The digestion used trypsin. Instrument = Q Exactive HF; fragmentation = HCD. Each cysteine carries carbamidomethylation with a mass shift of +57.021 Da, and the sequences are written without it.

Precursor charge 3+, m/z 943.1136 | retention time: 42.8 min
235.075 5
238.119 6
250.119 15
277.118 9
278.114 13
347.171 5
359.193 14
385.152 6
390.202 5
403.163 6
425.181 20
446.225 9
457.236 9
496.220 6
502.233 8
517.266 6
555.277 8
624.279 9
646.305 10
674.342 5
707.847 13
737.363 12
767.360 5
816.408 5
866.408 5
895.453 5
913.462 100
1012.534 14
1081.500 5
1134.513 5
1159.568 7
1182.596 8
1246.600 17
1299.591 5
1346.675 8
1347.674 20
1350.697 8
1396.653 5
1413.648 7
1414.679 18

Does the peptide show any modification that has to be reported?
Yep: oxidation on M16.

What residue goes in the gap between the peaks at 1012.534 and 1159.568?
A difference of 147.034 is observed; it matches methionine (M) with oxidation, residue mass 147.035.

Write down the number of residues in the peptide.
It contains 26 residues.

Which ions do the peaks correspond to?
359.193	y3 +PDK
446.225	y4 +S
517.266	y5 +A
646.305	y6 +E
816.408	y8 +GI
913.462	y9 +P
457.236	y9++
1012.534	y10 +V
1159.568	y11 +M[Oxidation]
1246.600	y12 +S
1414.679	y14 +PA
707.847	y14++
278.114	b2 +NY
425.181	b3 +F
496.220	b4 +A
624.279	b5 +Q
737.363	b6 +I
866.408	b7 +E
1081.500	b9 +QS
1299.591	b11 +AF
1413.648	b12 +N
895.453	y9-H2O
1182.596	y12-CH4SO
1350.697	y14-CH4SO
1134.513	b10-H2O
250.119	a2
235.075	int. SM[Oxidation]
347.171	int. FAQ
403.163	int. PASM[Oxidation]
502.233	int. PASM[Oxidation]V
555.277	int. PGIEAS

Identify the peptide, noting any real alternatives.
NYFAQIEQSAFNPASM[Oxidation]VPGIEASPDK, confident

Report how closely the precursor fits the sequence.
The calculated m/z is 943.1130, so the error is +0.7 ppm.

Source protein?
Catalase (pdam_00001882, A0A3M6TQ00, Pocillopora damicornis), residues 344 to 369.

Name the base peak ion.
Ion: y9. m/z: 913.462. Corresponds to the last 9 residues (PGIEASPDK), charge 1+.